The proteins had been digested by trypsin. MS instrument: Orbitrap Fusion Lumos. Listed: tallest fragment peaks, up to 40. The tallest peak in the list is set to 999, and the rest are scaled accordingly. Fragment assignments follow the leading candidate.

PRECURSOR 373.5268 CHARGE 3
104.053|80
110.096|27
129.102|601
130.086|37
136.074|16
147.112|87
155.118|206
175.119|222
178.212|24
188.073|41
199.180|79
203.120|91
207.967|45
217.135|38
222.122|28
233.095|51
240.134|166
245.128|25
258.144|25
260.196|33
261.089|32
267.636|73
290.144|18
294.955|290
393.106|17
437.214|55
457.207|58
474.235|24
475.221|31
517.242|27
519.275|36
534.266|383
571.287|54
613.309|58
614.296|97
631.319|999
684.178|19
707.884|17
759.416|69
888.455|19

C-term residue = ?
Arginine, i.e. R.

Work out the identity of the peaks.
175.119 is y1 +R, 290.144 is y2 +D, 437.214 is y3 +F, 534.266 is y4 +P, 267.636 is y4^2, 631.319 is y5 +P, 759.416 is y6 +K, 888.455 is y7 +E, 517.242 is y4-NH3, 613.309 is y5-H2O, 614.296 is y5-NH3, 203.120 is a2, 217.135 is internal-PF-CO, 233.095 is internal-ME-CO, 240.134 is internal-EK-H2O, 245.128 is internal-PF, 258.144 is internal-EK, 261.089 is internal-ME, 457.207 is internal-PPFD, 104.053 is immonium M

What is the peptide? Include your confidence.
1) VMEKPPFDR: 99%

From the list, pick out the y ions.
y1, y2, y3, y4, y5, y6 and y7.

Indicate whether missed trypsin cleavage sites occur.
No, none.